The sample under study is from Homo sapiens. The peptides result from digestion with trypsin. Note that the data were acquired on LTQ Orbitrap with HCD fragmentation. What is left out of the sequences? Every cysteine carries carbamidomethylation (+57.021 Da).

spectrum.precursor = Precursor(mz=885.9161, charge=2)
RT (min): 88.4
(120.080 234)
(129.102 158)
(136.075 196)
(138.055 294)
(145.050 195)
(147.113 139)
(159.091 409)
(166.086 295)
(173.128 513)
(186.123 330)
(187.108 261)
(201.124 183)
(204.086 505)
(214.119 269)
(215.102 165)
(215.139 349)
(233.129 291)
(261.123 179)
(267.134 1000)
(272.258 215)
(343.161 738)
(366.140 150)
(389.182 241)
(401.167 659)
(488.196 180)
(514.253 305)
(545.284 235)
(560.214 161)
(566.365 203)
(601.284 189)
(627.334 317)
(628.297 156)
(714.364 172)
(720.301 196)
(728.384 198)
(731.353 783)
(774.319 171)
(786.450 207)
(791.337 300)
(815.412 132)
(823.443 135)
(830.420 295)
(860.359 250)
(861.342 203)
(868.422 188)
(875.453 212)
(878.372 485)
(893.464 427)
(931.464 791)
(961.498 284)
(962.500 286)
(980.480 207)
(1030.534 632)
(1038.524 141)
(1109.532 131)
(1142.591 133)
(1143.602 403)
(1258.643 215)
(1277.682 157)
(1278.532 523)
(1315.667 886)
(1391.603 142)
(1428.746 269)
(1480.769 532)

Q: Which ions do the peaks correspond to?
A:
166.086,y1 +F
267.134,y2 +T
893.464,y8
980.480,y9 +S
214.119,b2 +NV
720.301,b7
791.337,b8 +A
878.372,b9 +S
1278.532,b13
1391.603,b14 +I
875.453,y8-H2O
962.500,y9-H2O
774.319,b8-NH3
860.359,b9-H2O
861.342,b9-NH3
186.123,a2
343.161,internal ASPS
401.167,internal PSTD
514.253,internal PSTDI
627.334,internal PSTDIL
120.080,imm F

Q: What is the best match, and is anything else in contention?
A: NVSSTCAASPSTDILTF (confidence 0.99)